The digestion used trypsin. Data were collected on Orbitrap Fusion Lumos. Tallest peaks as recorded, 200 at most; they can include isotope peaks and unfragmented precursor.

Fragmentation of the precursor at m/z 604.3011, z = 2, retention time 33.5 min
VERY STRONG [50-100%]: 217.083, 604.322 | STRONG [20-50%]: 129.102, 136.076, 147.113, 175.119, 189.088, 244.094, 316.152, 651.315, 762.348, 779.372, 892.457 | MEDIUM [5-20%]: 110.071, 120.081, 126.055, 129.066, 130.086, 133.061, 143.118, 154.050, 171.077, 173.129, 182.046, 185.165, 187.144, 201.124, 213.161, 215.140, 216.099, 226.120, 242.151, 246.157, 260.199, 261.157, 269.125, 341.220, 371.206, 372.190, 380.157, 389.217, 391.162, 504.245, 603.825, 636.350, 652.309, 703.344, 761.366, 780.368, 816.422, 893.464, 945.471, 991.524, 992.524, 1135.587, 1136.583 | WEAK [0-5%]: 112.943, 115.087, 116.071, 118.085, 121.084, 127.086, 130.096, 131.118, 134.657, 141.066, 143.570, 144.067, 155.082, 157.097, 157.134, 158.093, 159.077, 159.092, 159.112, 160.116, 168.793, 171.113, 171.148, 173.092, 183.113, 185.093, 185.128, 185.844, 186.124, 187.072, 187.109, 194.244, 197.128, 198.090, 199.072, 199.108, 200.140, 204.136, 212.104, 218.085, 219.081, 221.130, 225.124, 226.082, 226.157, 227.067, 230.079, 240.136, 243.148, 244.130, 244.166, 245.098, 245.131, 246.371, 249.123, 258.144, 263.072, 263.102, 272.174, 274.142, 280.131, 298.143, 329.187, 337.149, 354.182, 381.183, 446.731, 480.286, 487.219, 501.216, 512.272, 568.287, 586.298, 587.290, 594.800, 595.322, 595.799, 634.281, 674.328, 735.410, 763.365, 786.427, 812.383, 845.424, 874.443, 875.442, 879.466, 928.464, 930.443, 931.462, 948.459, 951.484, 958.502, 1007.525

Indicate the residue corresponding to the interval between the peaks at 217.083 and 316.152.
The residue matching the gap of 99.069 is valine (V), residue mass 99.068.

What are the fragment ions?
  120.08 immonium F
  121.08 immonium F iso1
  129.10 y1-H2O
  130.09 y1-NH3
  147.11 y1
  185.17 internal-VL-CO
  189.09 a2
  199.07 b2-H2O
  213.16 internal-VL
  216.10 internal-DQ-CO
  217.08 b2
  218.09 b2 iso1
  242.15 internal-LQ
  243.15 y2-H2O
  244.09 internal-DQ
  244.13 y2-NH3
  245.10 internal-DQ iso1
  261.16 y2
  263.10 internal-FD
  298.14 b3-H2O
  316.15 b3
  341.22 internal-VLQ
  371.21 y3-H2O
  372.19 y3-NH3
  381.18 y6-H2O^2
  389.22 y3
  391.16 internal-QFD
  446.73 y7^2
  487.22 y4-NH3
  504.25 y4
  634.28 y5-NH3
  651.32 y5
  761.37 y6-H2O
  762.35 y6-NH3
  779.37 y6
  874.44 y7-H2O
  892.46 y7
  893.46 y7 iso1
  991.52 y8
  992.52 y8 iso1

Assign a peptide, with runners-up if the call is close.
SEVLQFDQNK (very high, 99%)